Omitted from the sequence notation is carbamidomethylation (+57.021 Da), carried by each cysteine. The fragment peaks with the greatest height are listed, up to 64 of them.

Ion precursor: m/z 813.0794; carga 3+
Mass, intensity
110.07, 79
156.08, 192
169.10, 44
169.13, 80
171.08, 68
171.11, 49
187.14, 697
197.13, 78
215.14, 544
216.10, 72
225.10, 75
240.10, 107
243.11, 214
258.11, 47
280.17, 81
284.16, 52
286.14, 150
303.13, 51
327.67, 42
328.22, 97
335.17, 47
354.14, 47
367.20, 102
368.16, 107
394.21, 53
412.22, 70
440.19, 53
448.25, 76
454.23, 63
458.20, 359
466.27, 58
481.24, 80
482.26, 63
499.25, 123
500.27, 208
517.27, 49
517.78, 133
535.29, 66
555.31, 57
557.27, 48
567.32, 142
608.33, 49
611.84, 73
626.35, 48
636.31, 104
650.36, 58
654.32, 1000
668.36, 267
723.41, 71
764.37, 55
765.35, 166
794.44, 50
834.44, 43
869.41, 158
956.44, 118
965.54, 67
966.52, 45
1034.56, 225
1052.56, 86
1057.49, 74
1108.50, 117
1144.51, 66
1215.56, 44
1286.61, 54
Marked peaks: y1 156.08 | y2 243.11 | y4 458.20 | y5 557.27 | y6 654.32 | y6++ 327.67 | y8 869.41 | y9 956.44 | y10 1057.49 | y12 1215.56 | y13 1286.61 | b2 215.14 | b3 328.22 | b5 500.27 | b7 668.36 | b10 965.54 | b11 1052.56 | y2-H2O 225.10 | y3-NH3 354.14 | y4-H2O 440.19 | y6-H2O 636.31 | y7-H2O 764.37 | y7-NH3 765.35 | b2-H2O 197.13 | b5-H2O 482.26 | b7-H2O 650.36 | b9-H2O 834.44 | b11-H2O 1034.56 | a2 187.14 | int PA 169.10 | int LG 171.11 | int SQ 216.10 | int PVS 284.16 | int LGD 286.14 | int SSQ 303.13 | int PAPSL 466.27 | int PVSQS 499.25 | int PSLSVA 555.31 | H immonium 110.07
Ranking:
* TLLGDPAPSLSVAASTSSQPVSQSH, 99%
Elemental formula: C103H169N29O39
Intensity explained: 76%
Protein: Arf-GAP domain and FG repeat-containing protein 2 (AGFG2, O95081)
Protein positions: 177-201
Neutral mass: 2436.216 Da

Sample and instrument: Sample source (organism): Homo sapiens. Fragmentation method: HCD.